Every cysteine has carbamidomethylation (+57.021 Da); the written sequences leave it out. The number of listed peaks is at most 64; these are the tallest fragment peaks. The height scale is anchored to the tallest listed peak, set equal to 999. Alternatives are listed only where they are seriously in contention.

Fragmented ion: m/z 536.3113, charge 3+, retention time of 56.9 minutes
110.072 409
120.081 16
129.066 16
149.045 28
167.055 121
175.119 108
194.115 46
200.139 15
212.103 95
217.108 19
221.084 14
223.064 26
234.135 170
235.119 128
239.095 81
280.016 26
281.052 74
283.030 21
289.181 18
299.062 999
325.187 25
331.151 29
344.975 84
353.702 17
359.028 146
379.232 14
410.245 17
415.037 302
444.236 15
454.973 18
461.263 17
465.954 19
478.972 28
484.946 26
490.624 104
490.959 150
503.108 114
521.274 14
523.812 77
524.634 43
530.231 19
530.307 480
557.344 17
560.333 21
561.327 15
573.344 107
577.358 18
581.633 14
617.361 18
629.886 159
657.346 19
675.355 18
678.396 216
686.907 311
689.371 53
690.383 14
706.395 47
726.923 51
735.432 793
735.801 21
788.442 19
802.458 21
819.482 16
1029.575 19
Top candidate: HPNLVNLLEVFRR
Confidence: 0.65
Other candidates: HPNLVNLIEVFRR - 0.30
Leucine and isoleucine cannot be told apart here.
Neutral mass: 1605.912 Da
Interpreted peaks for the first candidate: 110.072 Imm-H, 120.081 Imm-F, 175.119 y(1)+, 212.103 int(PN), 217.108 b(2)-H2O+, 235.119 b(2)+, 289.181 y(4)++, 325.187 int(PNL), 331.151 b(3)-H2O+, 353.702 y(5)++, 410.245 y(6)++, 444.236 b(4)-H2O+, 461.263 y(3)-NH3+, 490.624 y(12)+++, 490.959 y(12)+++ 13C, 523.812 y(8)++, 530.307 precursor-H2O+++, 560.333 y(4)-NH3+, 573.344 y(9)++, 577.358 y(4)+, 629.886 y(10)++, 657.346 b(6)-H2O+, 675.355 b(6)+, 678.396 y(11)-NH3++, 686.907 y(11)++, 689.371 y(5)-NH3+, 706.395 y(5)+, 726.923 y(12)-NH3++, 735.432 y(12)++, 788.442 b(7)+, 802.458 y(6)-NH3+, 819.482 y(6)+, 1029.575 y(8)-NH3+

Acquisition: The sample was prepared from Homo sapiens. Enzymatic digestion was performed using trypsin. Fragmentation = HCD.